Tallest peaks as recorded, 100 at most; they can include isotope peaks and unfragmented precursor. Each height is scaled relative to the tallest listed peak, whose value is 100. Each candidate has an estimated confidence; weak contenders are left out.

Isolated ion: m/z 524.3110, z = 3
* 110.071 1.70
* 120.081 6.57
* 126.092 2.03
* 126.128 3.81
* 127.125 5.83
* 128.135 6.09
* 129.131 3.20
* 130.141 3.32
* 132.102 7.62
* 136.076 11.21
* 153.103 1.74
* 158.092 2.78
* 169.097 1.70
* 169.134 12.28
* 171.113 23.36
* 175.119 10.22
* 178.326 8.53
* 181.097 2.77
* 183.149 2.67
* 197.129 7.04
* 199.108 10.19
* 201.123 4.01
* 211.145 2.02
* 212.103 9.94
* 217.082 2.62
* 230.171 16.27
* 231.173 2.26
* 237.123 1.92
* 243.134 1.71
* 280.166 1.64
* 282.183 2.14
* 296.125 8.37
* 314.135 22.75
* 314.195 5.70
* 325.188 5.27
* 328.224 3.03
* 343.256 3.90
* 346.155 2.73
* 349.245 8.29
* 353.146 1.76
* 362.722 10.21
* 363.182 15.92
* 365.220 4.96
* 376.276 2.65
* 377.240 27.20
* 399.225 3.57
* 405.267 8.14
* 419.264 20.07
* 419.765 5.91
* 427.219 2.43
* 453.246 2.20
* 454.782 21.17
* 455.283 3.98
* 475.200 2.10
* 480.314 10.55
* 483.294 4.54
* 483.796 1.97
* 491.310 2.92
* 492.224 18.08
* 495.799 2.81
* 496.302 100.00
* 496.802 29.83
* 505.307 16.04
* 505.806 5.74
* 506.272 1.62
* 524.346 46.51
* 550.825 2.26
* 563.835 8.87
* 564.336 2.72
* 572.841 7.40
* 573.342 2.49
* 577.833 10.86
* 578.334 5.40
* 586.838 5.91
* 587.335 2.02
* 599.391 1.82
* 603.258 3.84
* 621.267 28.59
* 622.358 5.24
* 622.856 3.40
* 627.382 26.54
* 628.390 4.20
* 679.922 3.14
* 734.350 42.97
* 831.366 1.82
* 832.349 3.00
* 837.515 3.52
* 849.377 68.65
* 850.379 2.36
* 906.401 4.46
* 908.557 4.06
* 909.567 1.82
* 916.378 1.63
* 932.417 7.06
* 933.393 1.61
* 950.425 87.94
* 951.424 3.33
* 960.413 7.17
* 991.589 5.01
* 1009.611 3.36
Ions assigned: 132.102 = y1 +I; 328.224 = y3 +PV; 343.256 = b1 +(+229.16)-I; 480.314 = b2 +H; 627.382 = b3 +F; 314.195 = b3 2+; 362.722 = b4 2+ +P; 837.515 = b5 +L; 419.264 = b5 2+; 908.557 = b6 +A; 454.782 = b6 2+; 1009.611 = b7 +T; 505.307 = b7 2+; 586.838 = b8 2+ +Y; 622.358 = b9 2+ +A; 991.589 = b7-H2O; 496.302 = b7-H2O 2+; 577.833 = b8-H2O 2+; 599.391 = a3; 282.183 = int PLA; 110.071 = H immonium; 120.081 = F immonium; 136.076 = Y immonium; 230.171 = cleaved tag; 126.128 = reporter ion; 127.125 = reporter ion; 128.135 = reporter ion; 129.131 = reporter ion; 130.141 = reporter ion; 231.173 = cleaved tag iso1; 419.765 = b5 2+ iso1; 455.283 = b6 2+ iso1; 496.802 = b7-H2O 2+ iso1; 505.806 = b7 2+ iso1; 578.334 = b8-H2O 2+ iso1; 587.335 = b8 2+ iso1; 622.856 = b9 2+ iso1; 628.390 = b3 iso1; 909.567 = b6 iso1
Sequences that fit:
- (+229.16)-IHFPLATYAPVI [secure]
Modifications: a TMT 6/10/11-plex tag on the N-terminus
Molecular formula: C75[13C]4H120N15[15N]O17
Calculated mass: 1569.9122 Da
Mass error: -0.6 ppm
Cleavages seen: 10 of 11
Precursor neutral mass: 1569.911 Da
Order not fixed by the main ion series: P10-V11

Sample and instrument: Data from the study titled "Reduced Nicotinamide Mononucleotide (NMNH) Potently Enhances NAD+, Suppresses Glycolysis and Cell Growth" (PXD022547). The biological material was derived from Homo sapiens. The sample: material: cultured cells. Enzymatic digestion was performed using trypsin. Instrument = Orbitrap Fusion Lumos; fragmentation = HCD.